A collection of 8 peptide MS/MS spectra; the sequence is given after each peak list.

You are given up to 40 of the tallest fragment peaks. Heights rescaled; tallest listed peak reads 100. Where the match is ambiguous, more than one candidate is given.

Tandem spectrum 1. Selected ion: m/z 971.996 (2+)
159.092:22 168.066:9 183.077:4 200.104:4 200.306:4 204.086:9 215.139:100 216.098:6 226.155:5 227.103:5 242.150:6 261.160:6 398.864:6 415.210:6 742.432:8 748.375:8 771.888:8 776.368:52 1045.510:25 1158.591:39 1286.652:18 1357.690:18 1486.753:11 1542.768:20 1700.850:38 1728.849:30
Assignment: RQNFTEPTAIQAQGWPV [0.90]
Mods: none
Explained intensity: 85%
Order not shown by the fragments: R1-E6, P7-A9, Q13-G14, P16-V17
Peaks accounted for:
- y2, 215.139
- b6, 776.368
- b9, 1045.510
- b10, 1158.591
- b11, 1286.652
- b12, 1357.690
- b14, 1542.768
- b14++, 771.888
- b15, 1728.849
- a6, 748.375
- a15, 1700.850
- QA internal, 200.104
- EP internal, 227.103
- IQ internal, 242.150
- immonium W, 159.092

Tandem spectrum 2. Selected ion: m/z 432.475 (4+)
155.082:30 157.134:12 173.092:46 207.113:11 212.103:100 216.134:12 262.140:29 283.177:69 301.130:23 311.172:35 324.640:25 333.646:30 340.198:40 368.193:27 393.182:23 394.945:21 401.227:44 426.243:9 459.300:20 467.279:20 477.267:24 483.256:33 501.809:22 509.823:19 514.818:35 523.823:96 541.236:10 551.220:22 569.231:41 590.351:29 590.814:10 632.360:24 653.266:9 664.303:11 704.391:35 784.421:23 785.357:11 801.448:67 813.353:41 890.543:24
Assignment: LGTEHGSPFPNLSKKD [0.90]
Mods: none
Explained intensity: 22%
Order not shown by the fragments: L1-F9, S13-K14, K15-D16
Peaks accounted for:
- y2, 262.140
- y4, 477.267
- y5, 590.351
- y6, 704.391
- y7, 801.448
- y7++, 401.227
- y7-NH3, 784.421
- b7-H2O, 664.303

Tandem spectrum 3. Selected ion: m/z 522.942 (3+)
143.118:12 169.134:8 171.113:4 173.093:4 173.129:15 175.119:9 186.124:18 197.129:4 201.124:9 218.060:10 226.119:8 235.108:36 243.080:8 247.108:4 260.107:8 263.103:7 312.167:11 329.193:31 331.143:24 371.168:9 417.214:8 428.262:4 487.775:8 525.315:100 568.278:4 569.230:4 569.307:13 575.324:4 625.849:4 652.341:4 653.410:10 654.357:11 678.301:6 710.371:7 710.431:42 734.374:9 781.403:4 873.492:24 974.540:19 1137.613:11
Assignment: VC[Carbamidomethyl]GLYTYGKPVPGR [0.99]
Mods: carbamidomethylation on C2
Explained intensity: 74%
Order not shown by the fragments: P12-G13
Peaks accounted for:
- y1, 175.119
- y3, 329.193
- y4, 428.262
- y5, 525.315
- y6, 653.410
- y7, 710.431
- y8, 873.492
- y9, 974.540
- y9++, 487.775
- y10, 1137.613
- y10++, 569.307
- y11++, 625.849
- y12++, 654.357
- y13++, 734.374
- b2, 260.107
- y3-NH3, 312.167
- GL-CO internal, 143.118
- PV-CO internal, 169.134
- GL internal, 171.113
- GK internal, 186.124
- PV internal, 197.129
- C[Carbamidomethyl]G internal, 218.060
- C[Carbamidomethyl]GL internal, 331.143

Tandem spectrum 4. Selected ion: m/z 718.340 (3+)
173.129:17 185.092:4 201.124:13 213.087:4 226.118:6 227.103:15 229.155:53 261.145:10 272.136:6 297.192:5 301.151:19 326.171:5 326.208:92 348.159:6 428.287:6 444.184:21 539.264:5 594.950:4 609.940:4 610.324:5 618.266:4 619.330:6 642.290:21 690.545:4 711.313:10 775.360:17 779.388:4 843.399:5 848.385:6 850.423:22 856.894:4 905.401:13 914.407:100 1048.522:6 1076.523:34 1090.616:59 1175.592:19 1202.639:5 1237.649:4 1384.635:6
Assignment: RDGDSYRSPWSNKYDPPL [0.90]
Mods: none
Explained intensity: 51%
Order not shown by the fragments: R1-D2, G3-D4, S5-N12, P17-L18
Peaks accounted for:
- y2, 229.155
- y3, 326.208
- b2, 272.136
- b4, 444.184
- b12++, 711.313
- b13++, 775.360
- b14++, 856.894
- b15++, 914.407
- b14-NH3++, 848.385
- b15-H2O++, 905.401
- SP internal, 185.092
- DP internal, 213.087

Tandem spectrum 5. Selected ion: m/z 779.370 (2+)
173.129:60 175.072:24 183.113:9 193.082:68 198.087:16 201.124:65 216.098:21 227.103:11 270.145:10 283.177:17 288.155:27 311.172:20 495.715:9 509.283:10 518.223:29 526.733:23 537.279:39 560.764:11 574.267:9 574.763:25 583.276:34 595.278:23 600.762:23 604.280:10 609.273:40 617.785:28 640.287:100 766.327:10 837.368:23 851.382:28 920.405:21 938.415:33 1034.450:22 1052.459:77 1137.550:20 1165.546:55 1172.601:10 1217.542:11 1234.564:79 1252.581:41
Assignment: ASIAHC[Carbamidomethyl]PNSNLSLSS [0.99]
Mods: carbamidomethylation on C6
Explained intensity: 74%
Order not shown by the fragments: A1-C6, P7-N8
Peaks accounted for:
- y2, 193.082
- b6, 640.287
- b8, 851.382
- b9, 938.415
- b10, 1052.459
- b10++, 526.733
- b11, 1165.546
- b11++, 583.276
- b12, 1252.581
- y2-H2O, 175.072
- y3-H2O, 288.155
- b9-H2O, 920.405
- b10-H2O, 1034.450
- b10-NH3++, 518.223
- b11-H2O++, 574.267
- b11-NH3++, 574.763
- b12-H2O, 1234.564
- b12-H2O++, 617.785
- a11, 1137.550
- SI-CO internal, 173.129
- SI-H2O internal, 183.113
- SI internal, 201.124

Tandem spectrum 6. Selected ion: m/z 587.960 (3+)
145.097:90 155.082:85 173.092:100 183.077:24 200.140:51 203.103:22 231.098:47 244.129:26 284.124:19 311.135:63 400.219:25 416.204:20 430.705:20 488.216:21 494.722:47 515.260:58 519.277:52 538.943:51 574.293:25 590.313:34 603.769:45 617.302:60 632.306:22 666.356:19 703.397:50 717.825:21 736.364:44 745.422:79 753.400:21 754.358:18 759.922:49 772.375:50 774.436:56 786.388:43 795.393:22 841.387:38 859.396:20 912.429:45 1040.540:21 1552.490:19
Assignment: ATEEKYHEALAKGDVT [0.99]
Mods: none
Explained intensity: 55%
Order not shown by the fragments: A1-T2, K5-Y6, K12-D14, V15-T16
Peaks accounted for:
- y5, 519.277
- y6, 590.313
- y7, 703.397
- y8, 774.436
- y10, 1040.540
- y12++, 666.356
- y14++, 795.393
- b2, 173.092
- b7, 859.396
- b8++, 494.722
- b14++, 772.375
- y14-H2O++, 786.388
- b2-H2O, 155.082
- b3-H2O, 284.124
- b7-H2O, 841.387
- a2, 145.097
- AK internal, 200.140
- TE-CO internal, 203.103
- TE internal, 231.098
- KGDV internal, 400.219

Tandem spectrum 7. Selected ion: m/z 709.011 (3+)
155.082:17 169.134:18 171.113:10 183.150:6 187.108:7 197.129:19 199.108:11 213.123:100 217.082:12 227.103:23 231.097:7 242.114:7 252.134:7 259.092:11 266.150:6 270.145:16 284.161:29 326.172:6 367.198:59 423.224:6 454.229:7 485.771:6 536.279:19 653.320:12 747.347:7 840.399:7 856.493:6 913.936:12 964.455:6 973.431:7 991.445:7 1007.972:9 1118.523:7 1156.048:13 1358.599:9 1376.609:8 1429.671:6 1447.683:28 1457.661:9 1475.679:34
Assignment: EEVGEYRQPSGGSVPVSPGPP [0.90]
Mods: none
Explained intensity: 69%
Order not shown by the fragments: V3-Q8, P9-S13, P15-V16
Peaks accounted for:
- y2, 213.123
- y3, 270.145
- y4, 367.198
- y5, 454.229
- b2, 259.092
- b8, 991.445
- b13, 1376.609
- b14, 1475.679
- y3-H2O, 252.134
- b8-H2O, 973.431
- b13-H2O, 1358.599
- b14-H2O, 1457.661
- a2, 231.097
- a14, 1447.683
- PG internal, 155.082
- VP-CO internal, 169.134
- SV internal, 187.108
- VP internal, 197.129
- PSG internal, 242.114
- SVP-H2O internal, 266.150
- SVP internal, 284.161

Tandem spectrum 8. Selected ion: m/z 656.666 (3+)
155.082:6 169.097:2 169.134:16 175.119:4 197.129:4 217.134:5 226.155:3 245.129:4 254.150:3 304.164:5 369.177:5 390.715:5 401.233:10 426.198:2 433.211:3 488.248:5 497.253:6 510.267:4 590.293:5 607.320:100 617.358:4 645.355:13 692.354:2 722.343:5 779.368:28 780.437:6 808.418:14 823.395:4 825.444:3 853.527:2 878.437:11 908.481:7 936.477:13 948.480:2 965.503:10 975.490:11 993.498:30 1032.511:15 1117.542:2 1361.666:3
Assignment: IMRPFYQGPVGDPATYR [0.99]
Mods: none
Explained intensity: 92%
Order not shown by the fragments: I1-M2, P4-F5, A14-Y16
Peaks accounted for:
- y1, 175.119
- y4, 510.267
- y5, 607.320
- y5++, 304.164
- y6, 722.343
- y7, 779.368
- y8, 878.437
- y9, 975.490
- y9++, 488.248
- y10, 1032.511
- b2, 245.129
- b3, 401.233
- b5, 645.355
- b6, 808.418
- b7, 936.477
- b8, 993.498
- b8++, 497.253
- b12, 1361.666
- y5-NH3, 590.293
- a2, 217.134
- a5, 617.358
- a7, 908.481
- a8, 965.503
- GP internal, 155.082
- PA internal, 169.097
- PV-CO internal, 169.134
- PV internal, 197.129
- GPV internal, 254.150
- PVGD internal, 369.177
- PATY internal, 433.211

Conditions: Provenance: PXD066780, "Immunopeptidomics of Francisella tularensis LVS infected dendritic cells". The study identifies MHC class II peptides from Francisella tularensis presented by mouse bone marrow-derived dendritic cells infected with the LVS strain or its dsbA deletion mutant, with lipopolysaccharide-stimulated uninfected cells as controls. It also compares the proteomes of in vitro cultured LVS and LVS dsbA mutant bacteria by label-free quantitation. Undigested sample; no protease applied. Instrument | Q Exactive.